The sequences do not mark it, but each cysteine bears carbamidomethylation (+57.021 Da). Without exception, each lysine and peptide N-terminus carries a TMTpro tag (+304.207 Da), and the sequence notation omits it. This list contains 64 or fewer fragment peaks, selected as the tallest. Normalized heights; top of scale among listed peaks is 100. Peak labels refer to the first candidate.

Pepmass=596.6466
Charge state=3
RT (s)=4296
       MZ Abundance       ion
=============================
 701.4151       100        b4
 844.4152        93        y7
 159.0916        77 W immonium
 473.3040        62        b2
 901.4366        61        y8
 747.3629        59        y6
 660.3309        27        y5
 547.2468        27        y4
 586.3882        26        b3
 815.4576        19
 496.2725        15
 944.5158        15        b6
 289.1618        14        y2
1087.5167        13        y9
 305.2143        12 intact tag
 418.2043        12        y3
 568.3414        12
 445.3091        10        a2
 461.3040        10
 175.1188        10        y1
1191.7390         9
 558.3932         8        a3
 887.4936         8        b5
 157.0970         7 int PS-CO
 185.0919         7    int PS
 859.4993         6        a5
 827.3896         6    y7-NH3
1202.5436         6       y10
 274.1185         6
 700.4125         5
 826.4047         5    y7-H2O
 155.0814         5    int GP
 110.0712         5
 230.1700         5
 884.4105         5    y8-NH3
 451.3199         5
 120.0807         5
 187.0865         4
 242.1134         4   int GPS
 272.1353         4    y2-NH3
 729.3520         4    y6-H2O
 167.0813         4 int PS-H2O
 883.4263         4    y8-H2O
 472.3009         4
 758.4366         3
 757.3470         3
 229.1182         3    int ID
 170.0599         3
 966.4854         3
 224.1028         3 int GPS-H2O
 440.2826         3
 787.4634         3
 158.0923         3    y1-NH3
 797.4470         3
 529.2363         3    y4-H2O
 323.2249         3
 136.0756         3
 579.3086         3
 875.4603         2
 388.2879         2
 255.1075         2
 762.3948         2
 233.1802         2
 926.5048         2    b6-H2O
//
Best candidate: PAIDWGPSLEENR
Chance of being right: 99%
Other contenders: -
Modifications: only the fixed ones | Calculated mass: 1786.9175 Da | Mass error: +0.3 ppm | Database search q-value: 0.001 | Source protein: Sodium-dependent proline transporter (Slc6a7, P28573) | Species: Rattus norvegicus | Measured neutral mass: 1786.918 Da | Order not shown by the fragments: P1-A2

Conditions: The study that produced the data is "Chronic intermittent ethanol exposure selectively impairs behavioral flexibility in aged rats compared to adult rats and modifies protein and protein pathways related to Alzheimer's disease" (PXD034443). Material from Rattus norvegicus was analysed. The sample: material: hippocampus; time: young adult (8 weeks old at start); tmt mix: ethanol gavage and water gavage rats; fraction: 21. Protease used: trypsin. Instrument used: Q Exactive HF.